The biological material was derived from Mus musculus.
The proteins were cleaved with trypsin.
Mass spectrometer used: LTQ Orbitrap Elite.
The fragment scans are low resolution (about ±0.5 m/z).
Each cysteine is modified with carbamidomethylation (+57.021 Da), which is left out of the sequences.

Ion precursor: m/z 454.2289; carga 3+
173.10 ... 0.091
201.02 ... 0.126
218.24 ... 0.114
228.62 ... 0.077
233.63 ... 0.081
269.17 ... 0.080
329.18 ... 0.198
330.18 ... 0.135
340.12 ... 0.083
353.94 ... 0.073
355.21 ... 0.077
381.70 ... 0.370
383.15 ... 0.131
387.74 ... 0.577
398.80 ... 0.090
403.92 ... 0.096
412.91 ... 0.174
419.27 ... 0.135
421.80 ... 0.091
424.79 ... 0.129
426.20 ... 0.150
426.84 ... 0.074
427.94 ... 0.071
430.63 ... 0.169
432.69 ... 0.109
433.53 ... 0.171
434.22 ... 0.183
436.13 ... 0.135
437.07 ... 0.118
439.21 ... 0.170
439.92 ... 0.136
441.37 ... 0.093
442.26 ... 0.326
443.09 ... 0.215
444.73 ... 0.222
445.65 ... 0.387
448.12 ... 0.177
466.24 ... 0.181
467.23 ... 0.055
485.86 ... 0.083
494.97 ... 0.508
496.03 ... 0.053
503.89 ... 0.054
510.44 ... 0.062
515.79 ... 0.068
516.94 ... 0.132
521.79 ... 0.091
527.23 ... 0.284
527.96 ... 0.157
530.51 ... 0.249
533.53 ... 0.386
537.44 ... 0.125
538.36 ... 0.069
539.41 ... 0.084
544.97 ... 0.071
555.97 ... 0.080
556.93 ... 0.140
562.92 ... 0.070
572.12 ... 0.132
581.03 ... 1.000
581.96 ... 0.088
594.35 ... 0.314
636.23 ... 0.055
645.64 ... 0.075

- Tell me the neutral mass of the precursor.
  The m/z less the proton mass (1.00728), all multiplied by 3, is 1359.665 Da.

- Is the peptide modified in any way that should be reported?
  No modifications to list.

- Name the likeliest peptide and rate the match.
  {"AETAHSGAVAHGPR": 0.99}

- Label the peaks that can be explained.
  581.03 = y(12)++ | 387.74 = y(12)+++ | 494.97 = y(10)++ | 530.51 = y(11)++ | 329.18 = y(3)+ | 466.24 = y(4)+ | 412.91 = b(9)++ | 426.20 = y(9)++ | 516.94 = b(11)++ | 201.02 = b(2)+ | 537.44 = y(5)+ | 173.10 = a(2)+ | 355.21 = b(4)-H2O+ | 645.64 = y(13)++ | 467.23 = y(4)+ M+1

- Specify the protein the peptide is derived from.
  Collagen alpha-2(XI) chain (Col11a2, Q64739), residues 366 to 379.

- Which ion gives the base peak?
  The ion observed at m/z 581.03 is y(12)++. It represents the last 12 residues (TAHSGAVAHGPR), charge 2+.